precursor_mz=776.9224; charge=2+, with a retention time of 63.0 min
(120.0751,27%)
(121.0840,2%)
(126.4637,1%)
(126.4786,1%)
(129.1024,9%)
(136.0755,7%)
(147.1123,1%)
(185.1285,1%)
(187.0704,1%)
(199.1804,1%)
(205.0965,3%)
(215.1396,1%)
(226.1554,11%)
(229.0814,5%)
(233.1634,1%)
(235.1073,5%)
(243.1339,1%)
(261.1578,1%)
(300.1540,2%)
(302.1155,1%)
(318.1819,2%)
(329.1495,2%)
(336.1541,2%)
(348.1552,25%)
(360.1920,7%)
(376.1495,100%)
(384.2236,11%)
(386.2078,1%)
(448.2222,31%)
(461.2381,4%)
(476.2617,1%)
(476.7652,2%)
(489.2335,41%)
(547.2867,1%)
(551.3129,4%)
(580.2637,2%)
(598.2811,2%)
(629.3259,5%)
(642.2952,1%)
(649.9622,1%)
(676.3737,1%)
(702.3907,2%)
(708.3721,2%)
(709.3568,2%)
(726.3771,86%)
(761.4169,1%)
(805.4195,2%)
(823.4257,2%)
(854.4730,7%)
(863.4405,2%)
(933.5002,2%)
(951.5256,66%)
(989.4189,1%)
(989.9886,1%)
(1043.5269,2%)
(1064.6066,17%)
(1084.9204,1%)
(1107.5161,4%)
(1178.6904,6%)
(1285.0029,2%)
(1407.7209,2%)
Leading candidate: [+42.0106]-ADFIIPKPPQQEK - 99%
Formula: C72H113N17O21 | Calculated monoisotopic mass: 1551.8297 Da | Precursor mass error: +0.4 ppm | Bond coverage: 8 of 12 | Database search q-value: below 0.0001 | Protein: Transcription initiation factor IIB (SMACR_00825, A0A8S8ZXG2) | Protein's organism: Sordaria macrospora | Order taken from the database: A1-D2, P9-E12
Ion assignments:
147.1123 y1
629.3259 y5
726.3771 y6
854.4730 y7
951.5256 y8
476.2617 y8(2+)
1064.6066 y9
229.0814 b2
376.1495 b3
489.2335 b4
129.1024 y1-18
708.3721 y6-18
709.3568 y6-17
348.1552 a3
461.2381 a4
226.1554 internal-PK
233.1634 internal-FI-28
261.1578 internal-FI
676.3737 internal-PKPPQQ

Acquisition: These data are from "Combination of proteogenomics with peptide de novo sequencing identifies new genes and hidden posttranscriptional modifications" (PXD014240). Organism: Sordaria macrospora. Sample conditions: strain: R19027 (wild type); genotype: wild type; genome: PRJNA391581; material: mycelium; time: 7 days; medium: BMM liquid medium; method: trypsin digestion, pH 8. Digestion was done with trypsin.